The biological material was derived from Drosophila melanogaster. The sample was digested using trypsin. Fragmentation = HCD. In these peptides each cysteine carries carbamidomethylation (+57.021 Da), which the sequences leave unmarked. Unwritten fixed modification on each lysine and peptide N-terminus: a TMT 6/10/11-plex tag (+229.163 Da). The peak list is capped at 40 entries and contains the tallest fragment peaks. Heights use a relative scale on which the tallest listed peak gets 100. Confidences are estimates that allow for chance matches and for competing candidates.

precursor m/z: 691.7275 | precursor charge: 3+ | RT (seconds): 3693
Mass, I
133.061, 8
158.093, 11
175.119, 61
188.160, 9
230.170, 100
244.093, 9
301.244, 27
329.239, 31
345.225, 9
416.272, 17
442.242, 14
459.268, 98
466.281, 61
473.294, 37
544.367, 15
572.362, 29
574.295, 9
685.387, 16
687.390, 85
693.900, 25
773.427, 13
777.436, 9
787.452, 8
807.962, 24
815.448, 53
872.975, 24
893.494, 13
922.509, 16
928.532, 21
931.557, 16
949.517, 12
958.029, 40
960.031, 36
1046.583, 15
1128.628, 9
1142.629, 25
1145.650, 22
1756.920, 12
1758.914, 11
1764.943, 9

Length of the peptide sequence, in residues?
Residue count: 15.

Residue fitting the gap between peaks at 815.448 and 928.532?
A residue mass of 113.084, that of leucine or isoleucine (L/I), matches the observed gap of 113.084.

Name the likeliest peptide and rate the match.
VSGVDQIVDKDNGIR (99%)

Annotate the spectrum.
175.119 → y1
345.225 → y3
459.268 → y4
574.295 → y5
931.557 → y6
466.281 → y6++
1046.583 → y7
1145.650 → y8
693.900 → y10++
872.975 → y14++
329.239 → b1
416.272 → b2
473.294 → b3
572.362 → b4
687.390 → b5
815.448 → b6
928.532 → b7
1142.629 → b9
807.962 → b11++
893.494 → b13++
158.093 → y1-NH3
442.242 → y4-NH3
1128.628 → y8-NH3
685.387 → y10-NH3++
301.244 → a1
544.367 → a4
787.452 → a6
244.093 → int DQ
230.170 → cleaved tag

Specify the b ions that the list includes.
b1, b2, b3, b4, b5, b6, b7, b9, b11 and b13.